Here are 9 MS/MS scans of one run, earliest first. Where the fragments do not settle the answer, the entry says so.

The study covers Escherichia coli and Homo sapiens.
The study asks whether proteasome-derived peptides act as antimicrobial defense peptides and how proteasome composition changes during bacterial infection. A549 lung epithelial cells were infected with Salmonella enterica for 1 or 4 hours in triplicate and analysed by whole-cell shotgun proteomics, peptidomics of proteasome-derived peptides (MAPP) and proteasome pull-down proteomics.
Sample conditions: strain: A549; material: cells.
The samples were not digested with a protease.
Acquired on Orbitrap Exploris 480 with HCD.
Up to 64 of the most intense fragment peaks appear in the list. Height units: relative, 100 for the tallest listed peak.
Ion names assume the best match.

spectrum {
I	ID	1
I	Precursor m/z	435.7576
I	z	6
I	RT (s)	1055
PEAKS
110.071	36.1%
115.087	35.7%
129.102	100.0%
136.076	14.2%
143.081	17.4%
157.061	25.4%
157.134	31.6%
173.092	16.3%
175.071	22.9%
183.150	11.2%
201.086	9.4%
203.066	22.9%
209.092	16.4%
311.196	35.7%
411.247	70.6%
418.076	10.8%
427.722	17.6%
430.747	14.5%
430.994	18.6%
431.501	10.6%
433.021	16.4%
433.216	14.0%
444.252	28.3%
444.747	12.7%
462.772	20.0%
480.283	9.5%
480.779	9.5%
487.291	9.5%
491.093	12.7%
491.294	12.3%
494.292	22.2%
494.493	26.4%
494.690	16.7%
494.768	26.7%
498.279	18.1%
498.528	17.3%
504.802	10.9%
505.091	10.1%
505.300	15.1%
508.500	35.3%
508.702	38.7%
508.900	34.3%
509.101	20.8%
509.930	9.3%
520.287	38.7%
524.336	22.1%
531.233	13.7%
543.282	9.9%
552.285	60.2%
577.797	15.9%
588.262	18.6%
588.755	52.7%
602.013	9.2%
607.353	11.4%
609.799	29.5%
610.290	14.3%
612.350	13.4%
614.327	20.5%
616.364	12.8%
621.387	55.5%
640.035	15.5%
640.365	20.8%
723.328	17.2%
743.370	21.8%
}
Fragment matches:
  411.247 y3+
  524.336 y4+
  621.387 y5+
  311.196 y5++
  143.081 b2+
  480.779 y8-NH3++
  552.285 b6-H2O+
  115.087 a2+
  110.071 Imm-H
Match: AAEARAIKNGKGLHSKKEVPIHRV (60%); alternatively anything else (40%)

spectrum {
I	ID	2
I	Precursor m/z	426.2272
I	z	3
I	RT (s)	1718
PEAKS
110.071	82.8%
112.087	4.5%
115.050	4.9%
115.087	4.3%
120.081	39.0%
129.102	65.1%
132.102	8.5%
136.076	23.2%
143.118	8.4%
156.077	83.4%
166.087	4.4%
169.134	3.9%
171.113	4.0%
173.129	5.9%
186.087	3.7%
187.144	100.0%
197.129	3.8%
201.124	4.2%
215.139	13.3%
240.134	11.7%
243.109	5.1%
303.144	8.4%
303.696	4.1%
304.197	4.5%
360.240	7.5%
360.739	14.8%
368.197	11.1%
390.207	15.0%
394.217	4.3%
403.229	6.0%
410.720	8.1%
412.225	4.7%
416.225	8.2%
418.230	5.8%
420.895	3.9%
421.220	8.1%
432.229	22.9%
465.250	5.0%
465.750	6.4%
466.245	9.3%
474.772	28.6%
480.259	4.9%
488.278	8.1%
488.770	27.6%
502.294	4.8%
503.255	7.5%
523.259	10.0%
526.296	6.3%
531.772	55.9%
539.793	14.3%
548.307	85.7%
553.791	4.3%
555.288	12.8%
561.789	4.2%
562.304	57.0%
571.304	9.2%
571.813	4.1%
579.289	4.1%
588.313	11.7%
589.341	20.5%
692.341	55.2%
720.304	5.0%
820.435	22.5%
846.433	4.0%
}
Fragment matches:
  403.229 y3+
  502.294 y4+
  692.341 y6+
  820.435 y7+
  410.720 y7++
  503.255 y9++
  531.772 y10++
  588.313 y11++
  215.139 b2+
  465.750 y8-H2O++
  523.259 y10-NH3++
  197.129 b2-H2O+
  187.144 a2+
  243.109 GGQ internal
  112.087 Imm-R-NH3
Match: TLGGQKCSVIRD (99%)

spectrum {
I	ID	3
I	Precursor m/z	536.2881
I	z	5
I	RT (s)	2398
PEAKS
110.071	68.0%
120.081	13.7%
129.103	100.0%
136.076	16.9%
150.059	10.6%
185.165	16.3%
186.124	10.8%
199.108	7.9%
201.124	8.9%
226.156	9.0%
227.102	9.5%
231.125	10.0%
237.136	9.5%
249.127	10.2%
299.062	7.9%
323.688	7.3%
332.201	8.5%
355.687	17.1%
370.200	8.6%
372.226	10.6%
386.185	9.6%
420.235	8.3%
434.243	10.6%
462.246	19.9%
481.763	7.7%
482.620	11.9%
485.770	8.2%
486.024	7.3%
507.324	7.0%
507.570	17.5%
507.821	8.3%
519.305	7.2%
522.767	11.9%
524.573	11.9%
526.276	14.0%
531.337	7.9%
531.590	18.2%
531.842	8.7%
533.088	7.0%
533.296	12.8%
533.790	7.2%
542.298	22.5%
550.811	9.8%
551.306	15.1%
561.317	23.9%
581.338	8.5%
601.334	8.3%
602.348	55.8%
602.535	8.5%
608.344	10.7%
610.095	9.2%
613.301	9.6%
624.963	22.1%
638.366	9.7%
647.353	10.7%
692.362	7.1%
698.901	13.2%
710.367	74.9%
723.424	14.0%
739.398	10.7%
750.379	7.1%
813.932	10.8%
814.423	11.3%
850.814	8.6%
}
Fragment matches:
  150.059 y1+
  249.127 y2+
  386.185 y3+
  710.367 y6+
  355.687 y6++
  462.246 y8++
  526.276 y14+++
  129.103 b2++
  372.226 b3+
  608.344 b5+
  739.398 b6+
  370.200 b6++
  551.306 b9++
  813.932 b14++
  542.298 b9-H2O++
  199.108 PE-CO internal
  226.156 PK internal
  227.102 PE internal
  237.136 VH internal
  561.317 PNLHV internal
  110.071 Imm-H
Match: KKDVHMPKHPELADKNVPNLHVM (99%)

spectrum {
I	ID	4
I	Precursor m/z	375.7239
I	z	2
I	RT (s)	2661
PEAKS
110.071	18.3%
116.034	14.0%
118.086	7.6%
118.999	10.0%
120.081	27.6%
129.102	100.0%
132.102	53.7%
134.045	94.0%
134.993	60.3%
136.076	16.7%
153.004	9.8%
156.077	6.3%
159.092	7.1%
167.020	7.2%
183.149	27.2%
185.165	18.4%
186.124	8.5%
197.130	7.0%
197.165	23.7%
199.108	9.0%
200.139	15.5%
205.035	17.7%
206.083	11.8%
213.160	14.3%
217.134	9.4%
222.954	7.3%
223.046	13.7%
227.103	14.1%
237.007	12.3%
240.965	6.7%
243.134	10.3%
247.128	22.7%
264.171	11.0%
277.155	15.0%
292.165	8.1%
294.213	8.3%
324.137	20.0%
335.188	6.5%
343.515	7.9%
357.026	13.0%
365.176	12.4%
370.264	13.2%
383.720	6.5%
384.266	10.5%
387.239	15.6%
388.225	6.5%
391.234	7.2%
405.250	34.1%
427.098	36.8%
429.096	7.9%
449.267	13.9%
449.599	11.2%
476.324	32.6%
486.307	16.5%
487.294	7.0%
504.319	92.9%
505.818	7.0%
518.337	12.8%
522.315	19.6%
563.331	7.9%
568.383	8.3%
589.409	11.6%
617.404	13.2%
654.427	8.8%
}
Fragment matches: -
Match: no peptide assigned

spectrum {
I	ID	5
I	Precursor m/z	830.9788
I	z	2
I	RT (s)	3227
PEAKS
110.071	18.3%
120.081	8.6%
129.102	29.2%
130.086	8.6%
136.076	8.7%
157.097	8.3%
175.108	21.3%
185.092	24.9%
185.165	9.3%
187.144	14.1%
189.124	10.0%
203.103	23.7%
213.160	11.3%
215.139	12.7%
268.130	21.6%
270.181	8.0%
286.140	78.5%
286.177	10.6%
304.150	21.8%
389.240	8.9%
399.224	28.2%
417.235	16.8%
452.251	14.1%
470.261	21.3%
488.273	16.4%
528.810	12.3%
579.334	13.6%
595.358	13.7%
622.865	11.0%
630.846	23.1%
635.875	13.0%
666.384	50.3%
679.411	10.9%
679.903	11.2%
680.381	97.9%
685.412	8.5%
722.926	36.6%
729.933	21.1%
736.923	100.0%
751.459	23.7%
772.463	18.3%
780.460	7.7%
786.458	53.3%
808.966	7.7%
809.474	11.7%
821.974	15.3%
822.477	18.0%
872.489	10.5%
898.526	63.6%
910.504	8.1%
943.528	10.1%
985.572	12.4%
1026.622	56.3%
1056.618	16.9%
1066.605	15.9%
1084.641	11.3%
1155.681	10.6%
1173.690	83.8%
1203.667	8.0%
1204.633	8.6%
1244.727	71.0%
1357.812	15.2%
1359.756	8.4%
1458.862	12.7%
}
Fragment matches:
  189.124 y2+
  595.358 y6+
  751.459 y7+
  898.526 y8+
  1026.622 y9+
  1173.690 y10+
  1244.727 y11+
  622.865 y11++
  1357.812 y12+
  679.411 y12++
  1458.862 y13+
  729.933 y13++
  780.460 y14++
  203.103 b2+
  304.150 b3+
  417.235 b4+
  488.273 b5+
  910.504 b8+
  1066.605 b9+
  1203.667 b10+
  630.846 b11++
  1359.756 b12+
  680.381 b12++
  736.923 b13++
  786.458 b14++
  185.092 b2-H2O+
  286.140 b3-H2O+
  399.224 b4-H2O+
  470.261 b5-H2O+
  175.108 a2+
  389.240 a4+
  821.974 prec-H2O++
  129.102 GV-CO internal
  157.097 GV internal
  185.165 VI-CO internal
  187.144 TL-CO internal
  213.160 VI internal
  215.139 TL internal
  270.181 GVI internal
  286.177 TLA internal
  110.071 Imm-H
  120.081 Imm-F
  822.477 prec-H2O++ isotope
Match: TTTLAFKFRHGVIVA (99%)

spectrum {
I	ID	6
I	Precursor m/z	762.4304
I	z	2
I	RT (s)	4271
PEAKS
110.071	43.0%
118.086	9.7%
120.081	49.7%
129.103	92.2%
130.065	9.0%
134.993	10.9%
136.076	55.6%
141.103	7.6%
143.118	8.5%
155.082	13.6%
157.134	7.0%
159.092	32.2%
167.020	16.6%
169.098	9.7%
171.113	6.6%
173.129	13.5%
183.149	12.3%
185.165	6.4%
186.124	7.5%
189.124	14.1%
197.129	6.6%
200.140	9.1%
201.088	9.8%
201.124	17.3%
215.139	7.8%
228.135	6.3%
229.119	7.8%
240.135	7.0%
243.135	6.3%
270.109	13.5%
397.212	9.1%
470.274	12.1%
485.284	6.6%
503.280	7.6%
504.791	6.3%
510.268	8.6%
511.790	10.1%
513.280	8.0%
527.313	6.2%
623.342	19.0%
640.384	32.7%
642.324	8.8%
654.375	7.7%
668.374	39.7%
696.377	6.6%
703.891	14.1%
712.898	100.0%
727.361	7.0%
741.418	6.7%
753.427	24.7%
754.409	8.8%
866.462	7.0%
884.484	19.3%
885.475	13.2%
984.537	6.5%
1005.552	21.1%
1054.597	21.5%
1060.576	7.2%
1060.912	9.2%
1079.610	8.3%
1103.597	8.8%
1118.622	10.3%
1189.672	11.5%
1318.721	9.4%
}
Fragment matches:
  118.086 y1+
  189.124 y2+
  884.484 y8+
  1054.597 y10+
  470.274 b4+
  640.384 b6+
  511.790 b9++
  668.374 b12++
  703.891 b13++
  171.113 y2-H2O+
  510.268 b5-NH3+
  1005.552 b9-NH3+
  503.280 b9-NH3++
  1118.622 b10-NH3+
  1189.672 b11-NH3+
  1318.721 b12-NH3+
  753.427 prec-H2O++
Match: [Acetyl]-ALSRGLPRELAEAV (90%)

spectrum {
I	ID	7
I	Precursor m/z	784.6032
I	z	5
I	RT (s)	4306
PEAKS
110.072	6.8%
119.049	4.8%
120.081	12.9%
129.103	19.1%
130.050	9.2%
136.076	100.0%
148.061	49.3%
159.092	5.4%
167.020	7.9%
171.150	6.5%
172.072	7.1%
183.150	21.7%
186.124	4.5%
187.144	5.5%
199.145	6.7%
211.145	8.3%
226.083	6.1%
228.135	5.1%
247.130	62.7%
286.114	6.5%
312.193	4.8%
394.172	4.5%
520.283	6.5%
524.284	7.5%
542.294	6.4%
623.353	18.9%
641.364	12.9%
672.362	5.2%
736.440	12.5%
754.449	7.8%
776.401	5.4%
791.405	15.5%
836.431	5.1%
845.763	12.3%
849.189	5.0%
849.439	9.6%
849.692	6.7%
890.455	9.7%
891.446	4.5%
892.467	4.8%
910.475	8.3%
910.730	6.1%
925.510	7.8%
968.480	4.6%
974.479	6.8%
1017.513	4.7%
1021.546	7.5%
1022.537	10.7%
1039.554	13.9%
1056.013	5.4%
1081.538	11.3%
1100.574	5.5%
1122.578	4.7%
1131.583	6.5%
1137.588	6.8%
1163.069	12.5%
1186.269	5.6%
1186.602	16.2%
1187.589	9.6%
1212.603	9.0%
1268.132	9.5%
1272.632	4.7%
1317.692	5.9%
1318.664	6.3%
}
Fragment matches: -
Match: no confident match

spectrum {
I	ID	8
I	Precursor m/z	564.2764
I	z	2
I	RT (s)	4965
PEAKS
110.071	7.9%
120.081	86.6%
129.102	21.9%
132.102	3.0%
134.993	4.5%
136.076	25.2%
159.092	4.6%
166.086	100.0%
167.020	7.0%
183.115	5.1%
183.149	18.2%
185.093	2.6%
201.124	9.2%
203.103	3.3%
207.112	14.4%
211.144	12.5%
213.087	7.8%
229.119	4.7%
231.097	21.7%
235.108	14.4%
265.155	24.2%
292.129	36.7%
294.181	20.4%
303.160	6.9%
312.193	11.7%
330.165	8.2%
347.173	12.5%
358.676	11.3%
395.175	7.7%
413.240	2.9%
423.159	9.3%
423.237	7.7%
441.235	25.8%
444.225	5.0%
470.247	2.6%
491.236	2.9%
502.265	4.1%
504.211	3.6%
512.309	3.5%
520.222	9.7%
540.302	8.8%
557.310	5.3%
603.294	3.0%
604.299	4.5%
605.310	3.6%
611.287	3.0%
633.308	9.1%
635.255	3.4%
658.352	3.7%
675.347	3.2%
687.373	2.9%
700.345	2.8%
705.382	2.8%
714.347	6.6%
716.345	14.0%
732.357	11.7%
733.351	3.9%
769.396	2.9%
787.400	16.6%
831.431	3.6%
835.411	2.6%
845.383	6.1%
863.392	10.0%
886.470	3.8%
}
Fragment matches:
  166.086 y1+
  265.155 y2+
  705.382 y6+
  235.108 b2+
  292.129 b3+
  520.222 b5+
  633.308 b6+
  863.392 b8+
  687.373 y6-H2O+
  716.345 b7-H2O+
  845.383 b8-H2O+
  207.112 a2+
  605.310 a6+
  183.149 PI-CO internal
  201.124 EV-CO internal
  203.103 TE-CO internal
  211.144 PI internal
  213.087 TE-H2O internal
  229.119 EV internal
  231.097 TE internal
  294.181 PIT-H2O internal
  312.193 PIT internal
  330.165 TEV internal
  441.235 PITE internal
  540.302 PITEV internal
  120.081 Imm-F
  136.076 Imm-Y
Match: YAGMPITEVF (98%)

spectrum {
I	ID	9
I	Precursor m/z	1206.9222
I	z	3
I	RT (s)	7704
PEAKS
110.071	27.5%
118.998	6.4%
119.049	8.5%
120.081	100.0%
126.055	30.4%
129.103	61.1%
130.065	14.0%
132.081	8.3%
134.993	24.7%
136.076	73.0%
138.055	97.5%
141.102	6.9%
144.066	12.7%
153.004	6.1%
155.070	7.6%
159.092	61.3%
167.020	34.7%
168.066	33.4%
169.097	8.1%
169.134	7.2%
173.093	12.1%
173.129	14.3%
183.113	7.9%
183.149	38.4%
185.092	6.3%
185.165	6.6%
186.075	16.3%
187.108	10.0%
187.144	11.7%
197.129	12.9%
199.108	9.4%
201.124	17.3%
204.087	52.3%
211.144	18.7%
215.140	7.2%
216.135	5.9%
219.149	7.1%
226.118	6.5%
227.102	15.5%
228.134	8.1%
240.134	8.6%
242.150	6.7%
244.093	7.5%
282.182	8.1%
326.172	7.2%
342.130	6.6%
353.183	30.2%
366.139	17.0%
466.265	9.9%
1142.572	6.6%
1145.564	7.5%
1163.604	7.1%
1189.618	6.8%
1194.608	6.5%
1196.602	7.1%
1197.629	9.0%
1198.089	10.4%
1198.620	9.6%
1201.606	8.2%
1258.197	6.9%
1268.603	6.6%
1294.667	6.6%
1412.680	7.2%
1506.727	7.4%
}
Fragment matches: -
Match: unidentified